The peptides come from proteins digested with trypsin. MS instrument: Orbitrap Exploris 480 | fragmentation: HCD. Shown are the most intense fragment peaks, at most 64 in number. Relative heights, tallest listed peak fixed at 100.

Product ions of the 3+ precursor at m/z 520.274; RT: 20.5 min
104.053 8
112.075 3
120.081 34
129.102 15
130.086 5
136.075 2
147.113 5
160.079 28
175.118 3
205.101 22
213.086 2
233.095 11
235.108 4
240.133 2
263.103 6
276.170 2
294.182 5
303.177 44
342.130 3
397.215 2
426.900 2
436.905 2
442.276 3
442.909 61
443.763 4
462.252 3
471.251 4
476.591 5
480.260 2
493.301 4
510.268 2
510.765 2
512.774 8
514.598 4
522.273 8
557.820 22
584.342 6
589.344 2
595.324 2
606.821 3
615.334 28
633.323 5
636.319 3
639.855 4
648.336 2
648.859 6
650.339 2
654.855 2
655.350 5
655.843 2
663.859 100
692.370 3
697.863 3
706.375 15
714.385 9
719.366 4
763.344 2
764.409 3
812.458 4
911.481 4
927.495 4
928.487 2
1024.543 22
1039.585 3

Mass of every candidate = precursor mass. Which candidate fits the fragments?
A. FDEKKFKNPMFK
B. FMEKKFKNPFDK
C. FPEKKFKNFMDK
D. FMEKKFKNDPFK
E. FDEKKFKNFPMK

A, FDEKKFKNPMFK. Count the b and y ions that match: 14 for A, 2 for B, 2 for C, 4 for D and 12 for E.

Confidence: 99%
Annotated peaks:
- imm(M), 104.053
- imm(F), 120.081
- y1-H2O, 129.102
- y1-NH3, 130.086
- y1, 147.113
- a2, 235.108
- b2, 263.103
- y2-H2O, 276.170
- y2, 294.182
- b7 2+, 462.252
- y11 3+, 471.251
- b8-H2O 2+, 510.268
- b8-NH3 2+, 510.765
- parent-NH3 3+, 514.598
- y4, 522.273
- y9 2+, 584.342
- b10 2+, 633.323
- y5, 636.319
- y10-H2O 2+, 639.855
- b5, 648.336
- y10 2+, 648.859
- y11 2+, 706.375
- y6, 764.409
- y7, 911.481
- y8, 1039.585